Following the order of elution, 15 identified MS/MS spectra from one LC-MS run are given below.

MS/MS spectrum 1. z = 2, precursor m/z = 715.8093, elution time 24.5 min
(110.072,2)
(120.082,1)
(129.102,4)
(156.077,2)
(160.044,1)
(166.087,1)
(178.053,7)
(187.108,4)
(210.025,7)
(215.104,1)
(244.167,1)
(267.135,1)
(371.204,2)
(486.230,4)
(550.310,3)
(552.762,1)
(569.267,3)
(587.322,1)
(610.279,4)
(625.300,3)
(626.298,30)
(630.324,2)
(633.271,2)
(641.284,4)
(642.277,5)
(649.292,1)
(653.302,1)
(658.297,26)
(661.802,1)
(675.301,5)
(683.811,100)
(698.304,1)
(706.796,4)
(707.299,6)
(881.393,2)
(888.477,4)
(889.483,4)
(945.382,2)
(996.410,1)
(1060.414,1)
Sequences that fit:
#1 DVRDSM(+15.99)C(+57.02)RQTF (confidence 99%)
Bonds covered: 6 of 10
Organism: Homo sapiens
Observed mass: 1429.604 Da
Ions assigned:
166.087: y(1) +F
267.135: y(2) +T
945.382: y(7)
1060.414: y(8) +D
658.297: y(10)^2 +VR
215.104: b(2) +DV
371.204: b(3) +R
486.230: b(4) +D
633.271: b(10)^2
881.393: y(7)-64
626.298: y(10)-64^2
649.292: y(10)-18^2
187.108: a(2)
683.811: prec-64^2
706.796: prec-18^2
707.299: prec-17^2
120.082: immonium F

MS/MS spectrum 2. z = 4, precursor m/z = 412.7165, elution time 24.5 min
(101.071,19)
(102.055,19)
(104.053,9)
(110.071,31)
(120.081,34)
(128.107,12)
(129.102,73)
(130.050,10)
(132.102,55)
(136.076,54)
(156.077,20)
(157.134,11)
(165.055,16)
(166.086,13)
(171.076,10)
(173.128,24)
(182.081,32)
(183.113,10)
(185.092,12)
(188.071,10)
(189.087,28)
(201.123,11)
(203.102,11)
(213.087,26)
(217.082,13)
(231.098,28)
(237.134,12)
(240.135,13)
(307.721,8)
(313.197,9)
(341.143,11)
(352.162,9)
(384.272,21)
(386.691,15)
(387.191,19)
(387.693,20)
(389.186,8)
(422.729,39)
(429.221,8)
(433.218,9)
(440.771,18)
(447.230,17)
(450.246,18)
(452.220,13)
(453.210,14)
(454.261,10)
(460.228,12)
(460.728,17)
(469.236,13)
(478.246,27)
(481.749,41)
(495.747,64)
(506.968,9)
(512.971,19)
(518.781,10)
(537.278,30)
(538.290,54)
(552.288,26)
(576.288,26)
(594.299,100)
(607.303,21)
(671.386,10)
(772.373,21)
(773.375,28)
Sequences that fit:
#1 KKQETPDQVGSQRF (confidence 90%)
Bonds covered: 6 of 13
Organism: Homo sapiens
Observed mass: 1646.837 Da
Ions assigned:
166.086: y(1) +F
450.246: y(3) +QR
537.278: y(4) +S
594.299: y(5) +G
129.102: b(2)^2 +KK
478.246: b(8)^2
433.218: y(3)-17
576.288: y(5)-18
469.236: b(8)-18^2
341.143: int(PDQ)
429.221: int(GSQR)
101.071: immonium Q
102.055: immonium E
120.081: immonium F

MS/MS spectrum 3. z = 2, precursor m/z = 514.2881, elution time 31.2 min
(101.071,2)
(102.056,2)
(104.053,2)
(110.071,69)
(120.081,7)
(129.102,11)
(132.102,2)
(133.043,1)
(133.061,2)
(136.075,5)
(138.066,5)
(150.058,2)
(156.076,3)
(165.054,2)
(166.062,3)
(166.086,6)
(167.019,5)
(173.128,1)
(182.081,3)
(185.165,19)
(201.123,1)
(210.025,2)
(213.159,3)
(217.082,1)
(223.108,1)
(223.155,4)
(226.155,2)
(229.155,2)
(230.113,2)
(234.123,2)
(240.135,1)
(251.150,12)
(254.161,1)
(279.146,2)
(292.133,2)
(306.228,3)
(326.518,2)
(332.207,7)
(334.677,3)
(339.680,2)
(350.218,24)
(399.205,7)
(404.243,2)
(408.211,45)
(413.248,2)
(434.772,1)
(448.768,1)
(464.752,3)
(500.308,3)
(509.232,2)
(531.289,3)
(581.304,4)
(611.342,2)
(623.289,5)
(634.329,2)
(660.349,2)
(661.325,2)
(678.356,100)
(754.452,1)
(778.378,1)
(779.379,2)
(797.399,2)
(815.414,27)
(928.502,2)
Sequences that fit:
#1 VLHPRTTGF (confidence 99%)
Bonds covered: 6 of 8
Organism: Homo sapiens
Observed mass: 1026.562 Da
Ions assigned:
166.086: y(1) +F
223.108: y(2) +G
581.304: y(5) +RTT
678.356: y(6) +P
339.680: y(6)^2
815.414: y(7) +H
408.211: y(7)^2
928.502: y(8) +L
464.752: y(8)^2
213.159: b(2) +VL
350.218: b(3) +H
660.349: y(6)-18
661.325: y(6)-17
797.399: y(7)-18
399.205: y(7)-18^2
332.207: b(3)-18
185.165: a(2)
223.155: int(LH-28)
251.150: int(LH)
254.161: int(PR)
110.071: immonium H
120.081: immonium F

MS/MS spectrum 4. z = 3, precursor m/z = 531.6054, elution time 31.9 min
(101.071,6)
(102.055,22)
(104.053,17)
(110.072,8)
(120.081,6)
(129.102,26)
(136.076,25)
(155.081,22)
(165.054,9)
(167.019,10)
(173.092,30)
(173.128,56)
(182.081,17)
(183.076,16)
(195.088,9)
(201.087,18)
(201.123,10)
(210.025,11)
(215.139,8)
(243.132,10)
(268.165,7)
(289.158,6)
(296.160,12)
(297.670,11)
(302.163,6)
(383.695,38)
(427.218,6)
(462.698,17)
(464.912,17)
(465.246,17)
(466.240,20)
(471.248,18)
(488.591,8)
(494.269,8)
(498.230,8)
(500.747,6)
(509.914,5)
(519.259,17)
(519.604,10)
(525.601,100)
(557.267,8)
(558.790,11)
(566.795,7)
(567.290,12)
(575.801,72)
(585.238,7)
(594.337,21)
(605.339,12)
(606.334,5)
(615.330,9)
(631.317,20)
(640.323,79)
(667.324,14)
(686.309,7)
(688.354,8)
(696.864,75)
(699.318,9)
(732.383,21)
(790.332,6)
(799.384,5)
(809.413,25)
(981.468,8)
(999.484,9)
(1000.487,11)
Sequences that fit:
#1 EALELRDGDKQRY (confidence 99%)
Bonds covered: 9 of 12
Organism: Homo sapiens
Observed mass: 1591.794 Da
Ions assigned:
182.081: y(1) +Y
466.240: y(3) +QR
594.337: y(4) +K
297.670: y(4)^2
383.695: y(6)^2 +GD
519.259: y(8)^2 +RD
575.801: y(9)^2 +L
640.323: y(10)^2 +E
427.218: y(10)^3
696.864: y(11)^2 +L
464.912: y(11)^3
732.383: y(12)^2 +A
488.591: y(12)^3
201.087: b(2) +EA
289.158: y(4)-17^2
566.795: y(9)-18^2
567.290: y(9)-17^2
631.317: y(10)-18^2
688.354: y(11)-17^2
183.076: b(2)-18
296.160: b(3)-18
809.413: b(7)-18
981.468: b(9)-18
102.055: a(1)
173.092: a(2)
525.601: prec-18^3
215.139: int(LE-28)
243.132: int(LE)
101.071: immonium Q
136.076: immonium Y
465.246: y(11)^3 isotope

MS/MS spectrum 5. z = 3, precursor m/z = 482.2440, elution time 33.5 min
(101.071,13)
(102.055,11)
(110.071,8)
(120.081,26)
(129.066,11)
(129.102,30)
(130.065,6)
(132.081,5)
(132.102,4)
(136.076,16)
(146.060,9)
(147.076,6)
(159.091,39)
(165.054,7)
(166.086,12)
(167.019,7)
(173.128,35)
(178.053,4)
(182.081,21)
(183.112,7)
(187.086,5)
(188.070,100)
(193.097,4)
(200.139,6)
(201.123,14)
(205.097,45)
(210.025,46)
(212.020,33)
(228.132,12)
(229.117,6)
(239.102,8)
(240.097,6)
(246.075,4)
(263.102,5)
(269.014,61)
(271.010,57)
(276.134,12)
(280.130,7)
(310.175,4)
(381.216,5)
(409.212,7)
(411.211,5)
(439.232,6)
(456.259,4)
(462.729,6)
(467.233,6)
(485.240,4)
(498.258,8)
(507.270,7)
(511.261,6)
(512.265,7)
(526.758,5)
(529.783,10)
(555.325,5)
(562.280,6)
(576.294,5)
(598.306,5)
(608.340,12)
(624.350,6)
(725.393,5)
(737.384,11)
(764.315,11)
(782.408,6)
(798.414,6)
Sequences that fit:
#1 EQARKAEEVQAW (confidence 90%)
Bonds covered: 4 of 11
Organism: Homo sapiens
Observed mass: 1443.710 Da
Ions assigned:
205.097: y(1) +W
276.134: y(2) +A
439.232: y(11)^3
485.240: b(4)
187.086: y(1)-18
240.097: b(2)-18
467.233: b(4)-18
462.729: b(8)-18^2
512.265: b(9)-18^2
576.294: b(10)-18^2
102.055: a(1)
101.071: immonium Q
159.091: immonium W

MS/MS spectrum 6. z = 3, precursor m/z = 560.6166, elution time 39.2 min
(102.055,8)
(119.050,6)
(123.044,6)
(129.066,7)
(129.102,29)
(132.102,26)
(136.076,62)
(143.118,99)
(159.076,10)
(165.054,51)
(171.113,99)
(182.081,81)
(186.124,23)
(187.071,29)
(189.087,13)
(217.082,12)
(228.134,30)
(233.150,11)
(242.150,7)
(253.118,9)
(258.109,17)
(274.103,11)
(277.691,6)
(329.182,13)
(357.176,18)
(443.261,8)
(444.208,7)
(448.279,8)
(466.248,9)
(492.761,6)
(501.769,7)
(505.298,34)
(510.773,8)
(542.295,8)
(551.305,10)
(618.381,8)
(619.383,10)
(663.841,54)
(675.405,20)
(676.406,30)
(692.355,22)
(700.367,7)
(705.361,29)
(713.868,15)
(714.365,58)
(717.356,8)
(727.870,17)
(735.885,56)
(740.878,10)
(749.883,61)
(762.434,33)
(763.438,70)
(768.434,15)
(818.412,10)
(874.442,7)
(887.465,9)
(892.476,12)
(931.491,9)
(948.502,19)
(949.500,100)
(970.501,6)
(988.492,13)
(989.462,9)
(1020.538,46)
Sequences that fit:
#1 LGRVGVADEGRTDTAY (confidence 90%)
Bonds covered: 5 of 15
Organism: Homo sapiens
Observed mass: 1678.828 Da
Ions assigned:
182.081: y(1) +Y
253.118: y(2) +A
171.113: b(2) +LG
768.434: b(8)
663.841: b(13)^2
714.365: b(14)^2 +T
749.883: b(15)^2 +A
233.150: b(5)-18^2
705.361: b(14)-18^2
740.878: b(15)-18^2
143.118: a(2)
102.055: immonium E
136.076: immonium Y
Likely also present: VAGESGLGKSTL [z=2] - y(1) 132.102, b(3) 228.134, b(4) 357.176, b(5) 444.208, y(4) 448.279, y(5) 505.298, y(6) 618.381, y(7) 675.405, y(8) 762.434, y(10) 948.502

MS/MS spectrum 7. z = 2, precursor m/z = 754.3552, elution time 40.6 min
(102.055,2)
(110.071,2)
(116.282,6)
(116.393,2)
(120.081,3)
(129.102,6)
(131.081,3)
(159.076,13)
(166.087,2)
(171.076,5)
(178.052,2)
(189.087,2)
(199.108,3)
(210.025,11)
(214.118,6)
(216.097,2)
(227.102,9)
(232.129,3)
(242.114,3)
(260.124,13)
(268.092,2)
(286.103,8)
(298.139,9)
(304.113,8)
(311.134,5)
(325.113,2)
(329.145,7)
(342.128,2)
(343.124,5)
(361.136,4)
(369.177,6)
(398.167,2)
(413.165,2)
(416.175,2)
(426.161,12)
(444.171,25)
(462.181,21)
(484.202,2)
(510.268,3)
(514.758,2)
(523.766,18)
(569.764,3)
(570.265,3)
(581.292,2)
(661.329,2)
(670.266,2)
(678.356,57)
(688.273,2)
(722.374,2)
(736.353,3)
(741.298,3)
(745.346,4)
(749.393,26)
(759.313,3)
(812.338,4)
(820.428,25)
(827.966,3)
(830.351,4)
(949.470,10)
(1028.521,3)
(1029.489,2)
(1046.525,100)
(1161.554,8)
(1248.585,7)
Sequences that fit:
#1 TGTSDPEAAPARTSF (confidence 99%)
Bonds covered: 10 of 14
Organism: Homo sapiens
Observed mass: 1506.696 Da
Ions assigned:
166.087: y(1) +F
510.268: y(4) +RTS
678.356: y(6) +PA
749.393: y(7) +A
820.428: y(8) +A
949.470: y(9) +E
1046.525: y(10) +P
523.766: y(10)^2
1161.554: y(11) +D
1248.585: y(12) +S
159.076: b(2) +TG
260.124: b(3) +T
462.181: b(5) +SD
688.273: b(7) +PE
759.313: b(8) +A
830.351: b(9) +A
661.329: y(6)-17
1028.521: y(10)-18
1029.489: y(10)-17
514.758: y(10)-18^2
242.114: b(3)-18
329.145: b(4)-18
444.171: b(5)-18
670.266: b(7)-18
741.298: b(8)-18
812.338: b(9)-18
131.081: a(2)
232.129: a(3)
745.346: prec-18^2
171.076: int(TS-18)
189.087: int(TS)
199.108: int(PE-28)
227.102: int(PE)
286.103: int(TSD-18)
298.139: int(PEA)
304.113: int(TSD)
342.128: int(DPE)
361.136: int(GTSD)
369.177: int(PEAA)
413.165: int(DPEA)
102.055: immonium E
120.081: immonium F

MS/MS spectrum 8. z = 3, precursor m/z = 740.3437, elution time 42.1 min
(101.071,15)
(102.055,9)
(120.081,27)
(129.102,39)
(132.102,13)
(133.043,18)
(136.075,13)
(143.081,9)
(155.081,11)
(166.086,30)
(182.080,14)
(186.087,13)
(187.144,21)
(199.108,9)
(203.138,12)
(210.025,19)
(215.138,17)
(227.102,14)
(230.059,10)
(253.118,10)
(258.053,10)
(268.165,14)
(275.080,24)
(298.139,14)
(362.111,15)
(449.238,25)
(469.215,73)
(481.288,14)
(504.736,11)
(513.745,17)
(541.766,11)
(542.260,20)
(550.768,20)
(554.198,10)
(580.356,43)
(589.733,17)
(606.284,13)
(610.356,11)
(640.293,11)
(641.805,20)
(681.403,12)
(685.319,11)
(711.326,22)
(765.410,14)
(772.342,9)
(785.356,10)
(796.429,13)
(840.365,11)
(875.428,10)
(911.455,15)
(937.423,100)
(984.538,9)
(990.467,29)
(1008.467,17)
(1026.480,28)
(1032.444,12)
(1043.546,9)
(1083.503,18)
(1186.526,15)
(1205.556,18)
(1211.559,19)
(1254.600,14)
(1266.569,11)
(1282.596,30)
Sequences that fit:
#1 RPQVVTDDDGQAPEAKDGSSF (confidence 99%)
Bonds covered: 14 of 20
Organism: Homo sapiens
Observed mass: 2218.009 Da
Ions assigned:
166.086: y(1) +F
253.118: y(2) +S
640.293: y(6)
711.326: y(7) +A
840.365: y(8) +E
937.423: y(9) +P
469.215: y(9)^2
1008.467: y(10) +A
504.736: y(10)^2
481.288: b(4)
580.356: b(5) +V
681.403: b(6) +T
796.429: b(7) +D
911.455: b(8) +D
1026.480: b(9) +D
513.745: b(9)^2
1083.503: b(10) +G
542.260: b(10)^2
1211.559: b(11) +Q
606.284: b(11)^2
1282.596: b(12) +A
641.805: b(12)^2
1254.600: a(12)
186.087: int(GQ)
199.108: int(PE-28)
227.102: int(PE)
298.139: int(APE)
101.071: immonium Q
102.055: immonium E
120.081: immonium F

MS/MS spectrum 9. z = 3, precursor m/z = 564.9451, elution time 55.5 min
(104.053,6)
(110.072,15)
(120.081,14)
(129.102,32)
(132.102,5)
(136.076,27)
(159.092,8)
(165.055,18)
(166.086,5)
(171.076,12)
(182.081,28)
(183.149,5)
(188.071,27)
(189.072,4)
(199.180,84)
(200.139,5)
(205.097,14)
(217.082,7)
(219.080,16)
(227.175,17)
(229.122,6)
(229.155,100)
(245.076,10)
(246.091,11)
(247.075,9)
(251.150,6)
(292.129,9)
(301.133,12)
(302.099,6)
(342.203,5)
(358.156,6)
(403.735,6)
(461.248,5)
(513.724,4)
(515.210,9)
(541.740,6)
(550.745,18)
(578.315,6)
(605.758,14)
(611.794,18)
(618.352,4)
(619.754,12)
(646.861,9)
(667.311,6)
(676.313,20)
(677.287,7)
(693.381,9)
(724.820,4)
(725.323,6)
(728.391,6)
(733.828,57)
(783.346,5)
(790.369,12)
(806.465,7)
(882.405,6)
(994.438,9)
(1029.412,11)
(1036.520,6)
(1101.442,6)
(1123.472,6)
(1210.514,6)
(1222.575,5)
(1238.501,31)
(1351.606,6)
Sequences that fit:
#1 IIDEGEDDLGRGGHPL (confidence 99%)
Bonds covered: 10 of 15
Organism: Homo sapiens
Observed mass: 1691.813 Da
Ions assigned:
132.102: y(1) +L
229.155: y(2) +P
693.381: y(7)
806.465: y(8) +L
403.735: y(8)^2
461.248: y(9)^2 +D
1036.520: y(10) +D
1222.575: y(12) +GE
611.794: y(12)^2
676.313: y(13)^2 +E
733.828: y(14)^2 +D
790.369: y(15)^2 +I
227.175: b(2) +II
342.203: b(3) +D
667.311: y(13)-18^2
724.820: y(14)-18^2
725.323: y(14)-17^2
199.180: a(2)
217.082: int(DE-28)
245.076: int(DE)
302.099: int(DEG)
110.072: immonium H

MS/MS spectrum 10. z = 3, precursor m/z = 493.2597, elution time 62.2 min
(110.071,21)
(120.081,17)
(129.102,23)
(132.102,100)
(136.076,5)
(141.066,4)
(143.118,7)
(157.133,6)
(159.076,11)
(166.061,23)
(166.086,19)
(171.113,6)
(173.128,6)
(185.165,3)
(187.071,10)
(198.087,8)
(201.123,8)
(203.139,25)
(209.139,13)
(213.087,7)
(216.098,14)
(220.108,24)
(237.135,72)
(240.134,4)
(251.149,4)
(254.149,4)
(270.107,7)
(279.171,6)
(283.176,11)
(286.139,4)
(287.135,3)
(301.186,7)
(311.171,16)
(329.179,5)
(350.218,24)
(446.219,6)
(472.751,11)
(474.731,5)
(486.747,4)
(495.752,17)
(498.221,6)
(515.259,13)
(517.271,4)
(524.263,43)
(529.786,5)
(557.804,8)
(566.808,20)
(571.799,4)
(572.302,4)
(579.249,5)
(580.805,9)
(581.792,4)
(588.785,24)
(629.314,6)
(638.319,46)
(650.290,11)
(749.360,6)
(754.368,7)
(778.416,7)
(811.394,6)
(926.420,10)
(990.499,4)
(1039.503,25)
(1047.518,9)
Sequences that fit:
#1 VHLKEGGGPDGLDAL (confidence 99%)
Bonds covered: 8 of 14
Organism: Homo sapiens
Observed mass: 1476.757 Da
Ions assigned:
132.102: y(1) +L
203.139: y(2) +A
237.135: b(2) +VH
350.218: b(3) +L
778.416: b(8)
990.499: b(10) +PD
495.752: b(10)^2
1047.518: b(11) +G
524.263: b(11)^2
580.805: b(12)^2 +L
638.319: b(13)^2 +D
486.747: b(10)-18^2
515.259: b(11)-18^2
571.799: b(12)-18^2
629.314: b(13)-18^2
209.139: a(2)
143.118: int(GL-28)
159.076: int(EG-28)
171.113: int(GL)
187.071: int(EG)
213.087: int(PD)
251.149: int(HL)
270.107: int(GPD)
286.139: int(DGL)
498.221: int(PDGLD)
110.071: immonium H
572.302: b(12)-18^2 isotope

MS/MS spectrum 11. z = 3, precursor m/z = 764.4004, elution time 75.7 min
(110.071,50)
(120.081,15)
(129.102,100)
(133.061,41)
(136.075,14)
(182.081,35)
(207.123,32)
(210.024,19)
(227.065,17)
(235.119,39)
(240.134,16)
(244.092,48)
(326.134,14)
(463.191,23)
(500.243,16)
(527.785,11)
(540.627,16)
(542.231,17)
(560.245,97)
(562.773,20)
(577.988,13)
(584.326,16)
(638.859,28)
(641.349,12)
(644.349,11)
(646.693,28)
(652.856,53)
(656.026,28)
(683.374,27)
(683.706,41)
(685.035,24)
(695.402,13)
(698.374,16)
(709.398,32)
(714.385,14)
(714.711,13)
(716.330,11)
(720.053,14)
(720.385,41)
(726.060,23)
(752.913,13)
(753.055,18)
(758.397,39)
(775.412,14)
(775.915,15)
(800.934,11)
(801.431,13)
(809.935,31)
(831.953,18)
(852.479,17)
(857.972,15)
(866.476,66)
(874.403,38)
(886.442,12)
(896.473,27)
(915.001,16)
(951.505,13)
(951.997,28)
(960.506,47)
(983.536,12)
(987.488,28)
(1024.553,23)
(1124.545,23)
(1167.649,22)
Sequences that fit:
#1 DQKQELGRVIHLSNLPHSGY (confidence 99%)
Bonds covered: 16 of 19
Organism: Homo sapiens
Observed mass: 2290.179 Da
Ions assigned:
182.081: y(1) +Y
326.134: y(3) +SG
463.191: y(4) +H
560.245: y(5) +P
874.403: y(8) +SNL
987.488: y(9) +L
1124.545: y(10) +H
562.773: y(10)^2
775.412: y(14)^2
831.953: y(15)^2 +L
896.473: y(16)^2 +E
960.506: y(17)^2 +Q
1024.553: y(18)^2 +K
683.374: y(18)^3
726.060: y(19)^3 +Q
244.092: b(2) +DQ
500.243: b(4) +KQ
527.785: b(9)^2
1167.649: b(10) +I
584.326: b(10)^2
652.856: b(11)^2 +H
709.398: b(12)^2 +L
752.913: b(13)^2 +S
809.935: b(14)^2 +N
866.476: b(15)^2 +L
915.001: b(16)^2 +P
983.536: b(17)^2 +H
542.231: y(5)-18
951.505: y(17)-18^2
951.997: y(17)-17^2
227.065: b(2)-17
644.349: b(11)-17^2
800.934: b(14)-18^2
758.397: prec-18^3
207.123: int(PH-28)
235.119: int(PH)
110.071: immonium H
136.075: immonium Y
683.706: y(18)^3 isotope
775.915: y(14)^2 isotope
801.431: b(14)-18^2 isotope

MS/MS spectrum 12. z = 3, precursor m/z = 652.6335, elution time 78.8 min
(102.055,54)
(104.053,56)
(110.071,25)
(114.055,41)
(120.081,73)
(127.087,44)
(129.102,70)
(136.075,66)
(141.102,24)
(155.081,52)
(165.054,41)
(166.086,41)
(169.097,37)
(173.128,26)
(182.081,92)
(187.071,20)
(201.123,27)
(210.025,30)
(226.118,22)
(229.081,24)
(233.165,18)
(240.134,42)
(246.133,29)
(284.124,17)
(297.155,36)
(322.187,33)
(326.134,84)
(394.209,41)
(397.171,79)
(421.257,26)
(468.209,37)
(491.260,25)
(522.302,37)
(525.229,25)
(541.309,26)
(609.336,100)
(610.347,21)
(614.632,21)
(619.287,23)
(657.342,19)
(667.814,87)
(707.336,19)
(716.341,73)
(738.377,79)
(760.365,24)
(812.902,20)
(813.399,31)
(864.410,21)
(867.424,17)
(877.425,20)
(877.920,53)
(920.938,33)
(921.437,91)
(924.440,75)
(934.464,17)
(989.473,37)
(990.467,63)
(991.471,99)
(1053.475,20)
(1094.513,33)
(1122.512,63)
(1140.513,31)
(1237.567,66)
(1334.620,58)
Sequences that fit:
#1 (+42.01)-ADPAAGPPPSEGEESTVRF (confidence 90%)
Bonds covered: 18 of 18
Organism: Homo sapiens
Observed mass: 1954.879 Da
Ions assigned:
166.086: y(1) +F
322.187: y(2) +R
421.257: y(3) +V
522.302: y(4) +T
609.336: y(5) +S
738.377: y(6) +E
867.424: y(7) +E
924.440: y(8) +G
1053.475: y(9) +E
1140.513: y(10) +S
1237.567: y(11) +P
619.287: y(11)^2
1334.620: y(12) +P
667.814: y(12)^2
716.341: y(13)^2 +P
864.410: y(17)^2
114.055: b(1) +(+42.01)-A
229.081: b(2) +D
326.134: b(3) +P
397.171: b(4) +A
468.209: b(5) +A
525.229: b(6) +G
1122.512: y(10)-18
707.336: y(13)-18^2
127.087: int(GP-28)
141.102: int(PA-28)
155.081: int(GP)
169.097: int(PA)
173.128: int(TV-28)
187.071: int(EG)
201.123: int(TV)
226.118: int(AGP)
240.134: int(PAA)
284.124: int(DPA)
297.155: int(PAAG)
394.209: int(PAAGP)
491.260: int(PAAGPP)
102.055: immonium E
120.081: immonium F

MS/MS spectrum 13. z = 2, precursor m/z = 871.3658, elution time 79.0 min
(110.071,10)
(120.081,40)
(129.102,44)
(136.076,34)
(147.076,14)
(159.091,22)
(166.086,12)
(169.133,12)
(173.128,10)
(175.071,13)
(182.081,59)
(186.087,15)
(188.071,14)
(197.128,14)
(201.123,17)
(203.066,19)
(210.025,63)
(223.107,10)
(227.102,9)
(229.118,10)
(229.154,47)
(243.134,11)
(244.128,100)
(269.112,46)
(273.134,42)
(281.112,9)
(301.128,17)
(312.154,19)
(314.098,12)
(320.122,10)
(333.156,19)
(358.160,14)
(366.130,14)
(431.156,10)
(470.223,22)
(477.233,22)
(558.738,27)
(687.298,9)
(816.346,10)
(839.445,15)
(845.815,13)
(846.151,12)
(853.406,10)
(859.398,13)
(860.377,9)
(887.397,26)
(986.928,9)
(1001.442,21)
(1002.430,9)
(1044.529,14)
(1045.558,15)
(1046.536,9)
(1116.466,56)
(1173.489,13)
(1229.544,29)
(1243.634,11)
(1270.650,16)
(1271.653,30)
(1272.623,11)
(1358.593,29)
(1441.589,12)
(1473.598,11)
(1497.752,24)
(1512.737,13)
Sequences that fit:
#1 NWDDRTVNDLEDSY (confidence 99%)
Bonds covered: 8 of 13
Organism: Homo sapiens
Observed mass: 1740.717 Da
Ions assigned:
182.081: y(1) +Y
269.112: y(2) +S
1441.589: y(12)
301.128: b(2) +NW
887.397: b(7)
1001.442: b(8) +N
1116.466: b(9) +D
558.738: b(9)^2
1229.544: b(10) +L
1358.593: b(11) +E
366.130: y(3)-18
273.134: a(2)
859.398: a(7)
358.160: int(DLE)
136.076: immonium Y
159.091: immonium W

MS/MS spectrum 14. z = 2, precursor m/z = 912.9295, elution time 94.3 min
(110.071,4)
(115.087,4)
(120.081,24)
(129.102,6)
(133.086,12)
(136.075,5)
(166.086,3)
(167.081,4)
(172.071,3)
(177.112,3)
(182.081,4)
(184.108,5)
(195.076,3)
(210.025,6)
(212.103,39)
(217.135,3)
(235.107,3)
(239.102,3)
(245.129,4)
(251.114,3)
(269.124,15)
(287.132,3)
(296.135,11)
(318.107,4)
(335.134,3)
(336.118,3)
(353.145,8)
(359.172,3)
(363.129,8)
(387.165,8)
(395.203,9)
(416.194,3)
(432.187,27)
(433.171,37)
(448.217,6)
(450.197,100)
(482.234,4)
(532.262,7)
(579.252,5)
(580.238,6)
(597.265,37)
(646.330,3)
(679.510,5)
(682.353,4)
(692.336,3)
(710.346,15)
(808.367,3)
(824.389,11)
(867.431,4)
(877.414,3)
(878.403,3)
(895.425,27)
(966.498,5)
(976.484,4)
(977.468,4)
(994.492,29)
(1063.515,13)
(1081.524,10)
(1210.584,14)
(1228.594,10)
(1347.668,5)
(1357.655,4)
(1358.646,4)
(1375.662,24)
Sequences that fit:
#1 TGHVSDINAVSFFPNGY (confidence 99%)
Bonds covered: 14 of 16
Organism: Homo sapiens
Observed mass: 1823.844 Da
Ions assigned:
182.081: y(1) +Y
239.102: y(2) +G
353.145: y(3) +N
450.197: y(4) +P
296.135: b(3) +TGH
395.203: b(4) +V
482.234: b(5) +S
597.265: b(6) +D
710.346: b(7) +I
824.389: b(8) +N
895.425: b(9) +A
448.217: b(9)^2
994.492: b(10) +V
1081.524: b(11) +S
1228.594: b(12) +F
1375.662: b(13) +F
335.134: y(3)-18
336.118: y(3)-17
432.187: y(4)-18
433.171: y(4)-17
580.238: y(5)-17
579.252: b(6)-18
692.336: b(7)-18
877.414: b(9)-18
878.403: b(9)-17
976.484: b(10)-18
977.468: b(10)-17
1063.515: b(11)-18
532.262: b(11)-18^2
1210.584: b(12)-18
1357.655: b(13)-18
1358.646: b(13)-17
682.353: a(7)
867.431: a(9)
966.498: a(10)
1347.668: a(13)
172.071: int(NG)
184.108: int(PN-28)
212.103: int(PN)
217.135: int(FP-28)
235.107: int(SF)
245.129: int(FP)
269.124: int(PNG)
359.172: int(FPN)
416.194: int(FPNG)
110.071: immonium H
120.081: immonium F
136.075: immonium Y

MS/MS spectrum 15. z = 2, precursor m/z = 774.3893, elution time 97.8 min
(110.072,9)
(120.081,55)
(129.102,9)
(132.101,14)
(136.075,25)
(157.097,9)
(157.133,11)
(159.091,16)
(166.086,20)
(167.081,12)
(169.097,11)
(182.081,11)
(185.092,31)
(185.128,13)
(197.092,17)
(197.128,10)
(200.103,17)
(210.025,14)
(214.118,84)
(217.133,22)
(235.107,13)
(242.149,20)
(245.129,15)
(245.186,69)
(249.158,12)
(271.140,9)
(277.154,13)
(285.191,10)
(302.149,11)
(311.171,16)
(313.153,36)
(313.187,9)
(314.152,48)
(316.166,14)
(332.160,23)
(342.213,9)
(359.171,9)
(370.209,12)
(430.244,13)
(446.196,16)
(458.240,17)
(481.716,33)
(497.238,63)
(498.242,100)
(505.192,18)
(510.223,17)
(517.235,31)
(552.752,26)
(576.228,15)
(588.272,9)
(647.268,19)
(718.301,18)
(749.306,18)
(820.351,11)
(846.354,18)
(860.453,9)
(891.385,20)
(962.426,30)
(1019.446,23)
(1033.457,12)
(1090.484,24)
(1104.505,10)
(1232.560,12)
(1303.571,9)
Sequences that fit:
#1 VNPFPDYEAAAGALL (confidence 99%)
Bonds covered: 9 of 14
Organism: Homo sapiens
Observed mass: 1546.764 Da
Ions assigned:
132.101: y(1) +L
245.186: y(2) +L
214.118: b(2) +VN
311.171: b(3) +P
458.240: b(4) +F
962.426: b(8)
1033.457: b(9) +A
1104.505: b(10) +A
1232.560: b(12) +AG
860.453: y(9)-18
197.092: b(2)-17
430.244: a(4)
200.103: int(AAG)
242.149: int(GAL)
271.140: int(AAAG)
313.187: int(AGAL)
359.171: int(NPF)
505.192: int(PDYE)
576.228: int(PDYEA)
647.268: int(PDYEAA)
120.081: immonium F
136.075: immonium Y

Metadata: Sample: Homo sapiens. Digestion of the proteins employed chymotrypsin. For these measurements the instrument was Q Exactive Plus and fragmentation was done by HCD.